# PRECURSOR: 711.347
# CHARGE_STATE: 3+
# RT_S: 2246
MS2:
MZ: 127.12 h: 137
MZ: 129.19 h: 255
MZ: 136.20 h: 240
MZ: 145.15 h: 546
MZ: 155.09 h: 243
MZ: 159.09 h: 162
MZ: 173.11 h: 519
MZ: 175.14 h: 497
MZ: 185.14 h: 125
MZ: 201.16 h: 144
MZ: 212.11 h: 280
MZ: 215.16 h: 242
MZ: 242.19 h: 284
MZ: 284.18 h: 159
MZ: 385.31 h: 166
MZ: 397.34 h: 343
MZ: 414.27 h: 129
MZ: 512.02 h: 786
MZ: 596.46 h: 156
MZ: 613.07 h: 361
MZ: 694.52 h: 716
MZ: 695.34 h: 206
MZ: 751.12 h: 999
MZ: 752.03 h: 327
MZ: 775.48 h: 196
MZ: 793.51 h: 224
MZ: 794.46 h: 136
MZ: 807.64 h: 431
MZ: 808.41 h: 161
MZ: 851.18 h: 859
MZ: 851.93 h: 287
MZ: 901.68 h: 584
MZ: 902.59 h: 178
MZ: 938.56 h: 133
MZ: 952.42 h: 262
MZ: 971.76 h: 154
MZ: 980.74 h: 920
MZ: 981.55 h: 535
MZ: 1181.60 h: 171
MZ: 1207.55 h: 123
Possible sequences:
1. ATGTTSILYSDNDEYVARR [0.99]
Molecular formula: C90H142N26O34 | Bonds covered: 9 of 18 | Order not shown by the fragments: A1-T2, Y9-D11, N12-D13, E14-R18
Assigned peaks: y12 2+ at 751.12, y17 2+ at 980.74, y14 2+ at 851.18, y8 2+ at 512.02, y11 2+ at 694.52, y15 2+ or b17 2+ at 901.68, a2 at 145.15, b2 at 173.11, y1 at 175.14, y13 2+ at 807.64, y10 2+ or b12 2+ at 613.07, y6 2+ at 397.34, b3-H2O at 212.11, y16 2+ at 952.42, b2-H2O at 155.09, Imm-Y at 136.20, y6 at 793.51, y6-H2O at 775.48, y3-NH3 at 385.31, y6 13C at 794.46, b5-H2O at 414.27, y10-NH3 or b12-NH3 at 1207.55

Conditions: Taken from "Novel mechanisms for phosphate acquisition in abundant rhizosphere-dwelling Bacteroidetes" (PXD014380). Sample from Flavobacterium sp. 316. Sample conditions: strain: DSM2064 (UW101); treatment: phosphate replete; dose: 1.4 mM KH2PO4; medium: Minimal A medium with glucose. The proteins underwent trypsin digestion. Data were collected on Orbitrap Fusion ETD. Fragment m/z values are accurate only to about 0.5.